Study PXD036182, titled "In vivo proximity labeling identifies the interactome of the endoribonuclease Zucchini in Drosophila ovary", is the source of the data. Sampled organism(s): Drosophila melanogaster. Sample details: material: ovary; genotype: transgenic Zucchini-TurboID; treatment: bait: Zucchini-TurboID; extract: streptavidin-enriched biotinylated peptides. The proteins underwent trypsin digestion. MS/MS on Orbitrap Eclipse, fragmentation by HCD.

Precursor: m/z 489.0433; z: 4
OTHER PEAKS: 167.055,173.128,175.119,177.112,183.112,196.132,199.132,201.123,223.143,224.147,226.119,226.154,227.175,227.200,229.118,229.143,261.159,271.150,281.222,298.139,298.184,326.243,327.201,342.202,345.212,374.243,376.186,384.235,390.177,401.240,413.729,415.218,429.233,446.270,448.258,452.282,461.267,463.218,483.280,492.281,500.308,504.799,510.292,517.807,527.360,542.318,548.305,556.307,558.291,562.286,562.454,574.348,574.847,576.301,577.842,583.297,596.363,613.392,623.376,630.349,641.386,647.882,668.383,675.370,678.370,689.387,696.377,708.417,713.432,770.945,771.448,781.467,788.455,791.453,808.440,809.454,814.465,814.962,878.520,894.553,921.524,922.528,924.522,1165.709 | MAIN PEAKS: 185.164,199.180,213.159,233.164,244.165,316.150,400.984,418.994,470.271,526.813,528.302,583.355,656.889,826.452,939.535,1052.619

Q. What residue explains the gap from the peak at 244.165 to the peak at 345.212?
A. A difference of 101.047 is observed; it matches threonine (T), residue mass 101.048.

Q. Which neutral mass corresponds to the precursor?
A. (m/z − 1.00728) × 4 = 1952.144 Da.

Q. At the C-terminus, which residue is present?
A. Residue: lysine (K).

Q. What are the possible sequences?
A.
* LVLSDLFIIINRPNTPK (99%)

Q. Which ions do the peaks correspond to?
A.
m/z 526.813: y9^2+
m/z 470.271: y8^2+
m/z 583.355: y10^2+
m/z 244.165: y2
m/z 939.535: y8
m/z 185.164: a2
m/z 199.180: int(II-CO)
m/z 826.452: y7
m/z 213.159: b2
m/z 316.150: int(LSD)
m/z 528.302: b5
m/z 656.889: y11^2+
m/z 233.164: int(LF-CO)
m/z 1052.619: y9
m/z 261.159: int(LF)
m/z 413.729: y7^2+
m/z 227.175: int(II)
m/z 429.233: int(LSDL)
m/z 641.386: b6
m/z 201.123: int(LS)
m/z 771.448: y13^2+ isotope
m/z 376.186: int(DLF)
m/z 298.139: int(LSD-H2O)
m/z 226.154: y2-H2O
m/z 461.267: y8-H2O^2+
m/z 326.243: b3
m/z 415.218: int(VLSD)
m/z 510.292: b5-H2O
m/z 623.376: b6-H2O
m/z 770.945: y13^2+
m/z 556.307: y5
m/z 613.392: a6
m/z 374.243: int(LFI)
m/z 463.218: int(SDLF)
m/z 814.962: y14^2+ isotope
m/z 788.455: b7
m/z 517.807: y9-H2O^2+
m/z 814.465: y14^2+
m/z 1165.709: y10
m/z 229.118: int(DL)
m/z 173.128: int(LS-CO)
m/z 713.432: y12^2+
m/z 183.112: int(LS-H2O)
m/z 384.235: int(INR)
m/z 574.847: y10-NH3^2+
m/z 647.882: y11-H2O^2+
m/z 345.212: y3
m/z 500.308: a5
m/z 574.348: y10-H2O^2+
m/z 327.201: y3-H2O
m/z 921.524: y8-H2O
m/z 808.440: y7-H2O
m/z 271.150: int(NR)